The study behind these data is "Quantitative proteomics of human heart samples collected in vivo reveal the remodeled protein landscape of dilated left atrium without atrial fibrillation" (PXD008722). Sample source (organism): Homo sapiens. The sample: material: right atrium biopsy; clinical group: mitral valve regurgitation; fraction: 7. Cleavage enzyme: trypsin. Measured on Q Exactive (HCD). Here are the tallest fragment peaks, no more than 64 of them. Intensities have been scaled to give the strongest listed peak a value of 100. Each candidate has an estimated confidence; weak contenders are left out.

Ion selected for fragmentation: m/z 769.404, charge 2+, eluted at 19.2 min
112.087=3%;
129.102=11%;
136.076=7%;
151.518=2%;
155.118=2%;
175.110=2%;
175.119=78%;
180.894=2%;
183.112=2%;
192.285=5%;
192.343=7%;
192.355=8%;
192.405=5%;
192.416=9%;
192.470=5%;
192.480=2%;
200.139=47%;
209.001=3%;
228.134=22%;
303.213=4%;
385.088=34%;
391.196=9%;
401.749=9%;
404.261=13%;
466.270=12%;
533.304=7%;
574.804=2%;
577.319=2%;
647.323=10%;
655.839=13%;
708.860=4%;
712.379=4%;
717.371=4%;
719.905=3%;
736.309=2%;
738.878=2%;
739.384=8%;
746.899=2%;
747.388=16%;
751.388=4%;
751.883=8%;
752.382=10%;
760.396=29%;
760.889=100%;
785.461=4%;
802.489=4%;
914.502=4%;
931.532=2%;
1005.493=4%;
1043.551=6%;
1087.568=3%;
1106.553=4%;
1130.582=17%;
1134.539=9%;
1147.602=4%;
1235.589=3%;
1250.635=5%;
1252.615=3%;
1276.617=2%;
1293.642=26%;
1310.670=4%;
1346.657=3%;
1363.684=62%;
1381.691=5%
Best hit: NIYSEELRETKR - 0.99
Molecular formula: C65H108N20O23
Calculated mass: 1536.7896 Da
Matched intensity: 74%
Bond coverage: 9 of 11
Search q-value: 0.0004
Taxon: Homo sapiens
Neutral mass: 1536.793 Da
Order not shown by the fragments: S4-E5, L7-R8
Explained peaks: 175.119 = y1; 303.213 = y2; 404.261 = y3; 533.304 = y4; 802.489 = y6; 401.749 = y6(2+); 931.532 = y7; 466.270 = y7(2+); 1147.602 = y9; 1310.670 = y10; 655.839 = y10(2+); 712.379 = y11(2+); 228.134 = b2; 391.196 = b3; 736.309 = b6; 1005.493 = b8; 1134.539 = b9; 1235.589 = b10; 1363.684 = b11; 785.461 = y6-17; 914.502 = y7-17; 1043.551 = y8-17; 1130.582 = y9-17; 1293.642 = y10-17; 647.323 = y10-17(2+); 1346.657 = b11-17; 200.139 = a2; 1106.553 = a9; 760.396 = p-18(2+); 760.889 = p-17(2+); 112.087 = R-17 immonium; 136.076 = Y immonium